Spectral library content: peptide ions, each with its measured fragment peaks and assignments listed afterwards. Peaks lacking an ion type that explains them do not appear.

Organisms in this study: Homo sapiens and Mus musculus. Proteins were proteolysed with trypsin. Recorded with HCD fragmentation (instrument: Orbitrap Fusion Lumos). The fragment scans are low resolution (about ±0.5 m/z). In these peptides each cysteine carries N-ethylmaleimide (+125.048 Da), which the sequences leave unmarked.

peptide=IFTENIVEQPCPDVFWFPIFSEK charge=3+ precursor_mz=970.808
159.08 Th, 310 (imm(W)) | 243.10 Th, 148 (b2-H2O) | 261.16 Th, 142 (b2) | 312.17 Th, 269 (y5(2+))
334.17 Th, 172 (a3) | 345.22 Th, 156 (y3-H2O or b3-NH3) | 510.23 Th, 333 (y4) | 588.27 Th, 166 (b5-NH3)
605.26 Th, 206 (b5) | 691.42 Th, 130 (b11-H2O(2+)) | 701.43 Th, 129 (b6-NH3) | 718.36 Th, 167 (b6)
720.41 Th, 999 (y6) | 721.40 Th, 373 (y6 M+1) | 800.48 Th, 134 (b7-NH3) | 817.42 Th, 162 (b7)
867.40 Th, 517 (y7) | 868.45 Th, 181 (y7 M+1) | 870.75 Th, 148 (y13(2+)) | 946.48 Th, 160 (b8)
1053.55 Th, 589 (y8) | 1054.68 Th, 210 (y8 M+1) | 1200.62 Th, 431 (y9) | 1201.65 Th, 269 (y9 M+1)
1299.74 Th, 164 (y10) | 1511.80 Th, 344 (y12) | 1512.82 Th, 338 (y12 M+1)
Reliability: 0.99

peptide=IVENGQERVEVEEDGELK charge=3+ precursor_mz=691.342
147.19 Th, 41 (y1) | 185.17 Th, 423 (a2) | 213.20 Th, 157 (b2) | 260.20 Th, 64 (y2)
342.13 Th, 20 (b3) | 682.85 Th, 26 (b12-H2O(2+)) | 716.32 Th, 21 (y12(2+)) | 808.64 Th, 243 (y14(2+))
866.12 Th, 270 (y15(2+)) | 921.69 Th, 208 (y16-H2O(2+)) | 930.72 Th, 999 (y16(2+)) | 971.18 Th, 21 (y17-H2O(2+))
980.32 Th, 257 (y17(2+))
Reliability: 0.99

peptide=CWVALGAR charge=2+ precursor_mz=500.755
175.11 Th, 71 (y1) | 229.18 Th, 58 (y2-NH3) | 286.15 Th, 61 (y3-NH3) | 303.31 Th, 256 (y3)
399.26 Th, 48 (y4-NH3) | 415.14 Th, 82 (b2) | 416.29 Th, 311 (y4) | 417.16 Th, 32 (y4 M+1)
486.24 Th, 51 (a3) | 487.33 Th, 999 (y5) | 488.27 Th, 248 (y5 M+1) | 586.38 Th, 586 (y6)
587.31 Th, 173 (y6 M+1)
Reliability: 0.99